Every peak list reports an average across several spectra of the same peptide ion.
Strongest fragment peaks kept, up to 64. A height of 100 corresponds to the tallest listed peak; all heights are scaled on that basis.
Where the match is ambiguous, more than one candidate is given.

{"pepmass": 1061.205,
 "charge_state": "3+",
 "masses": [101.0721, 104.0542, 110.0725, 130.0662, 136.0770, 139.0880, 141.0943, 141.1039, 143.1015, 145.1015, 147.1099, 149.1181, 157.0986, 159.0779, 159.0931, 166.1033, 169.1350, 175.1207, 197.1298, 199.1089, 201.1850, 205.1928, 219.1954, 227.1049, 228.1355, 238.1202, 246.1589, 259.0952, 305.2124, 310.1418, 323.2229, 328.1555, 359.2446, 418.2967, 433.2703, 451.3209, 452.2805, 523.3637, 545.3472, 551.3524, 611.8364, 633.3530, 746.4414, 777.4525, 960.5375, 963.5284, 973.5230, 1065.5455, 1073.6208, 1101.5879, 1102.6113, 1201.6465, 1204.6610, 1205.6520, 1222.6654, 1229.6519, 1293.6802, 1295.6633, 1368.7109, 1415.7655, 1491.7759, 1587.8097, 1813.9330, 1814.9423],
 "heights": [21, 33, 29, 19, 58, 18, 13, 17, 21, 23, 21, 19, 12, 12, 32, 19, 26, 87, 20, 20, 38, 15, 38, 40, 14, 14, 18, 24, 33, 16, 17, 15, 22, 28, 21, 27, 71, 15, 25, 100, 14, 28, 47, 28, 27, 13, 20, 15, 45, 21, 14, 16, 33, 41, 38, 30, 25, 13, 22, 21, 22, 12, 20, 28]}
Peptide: [iTRAQ8plex]-FVPEWQNYPETASVQQQNWSVLAR
Match probability: 0.99
Chemical formula: C138[13C]7H213N38[15N]O42; Monoisotopic mass: 3180.5936 Da
Fragment assignments:
imm. Q: 101.0721
imm. Y: 136.0770
imm. W: 159.0931
y1: 175.1207
y2: 246.1589
tag ion: 305.2124
PET-H2O internal: 310.1418
PET internal: 328.1555
y3: 359.2446
b1: 452.2805
a2: 523.3637
y5: 545.3472
b2: 551.3524
b4: 777.4525
b5: 963.5284
y8: 973.5230
y9: 1101.5879
b7: 1205.6520
y10: 1229.6519
b8: 1368.7109
y12: 1415.7655
y14: 1587.8097
y16: 1813.9330
y16 isotope: 1814.9423

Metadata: Species: Escherichia coli. Method used for fragmentation: HCD.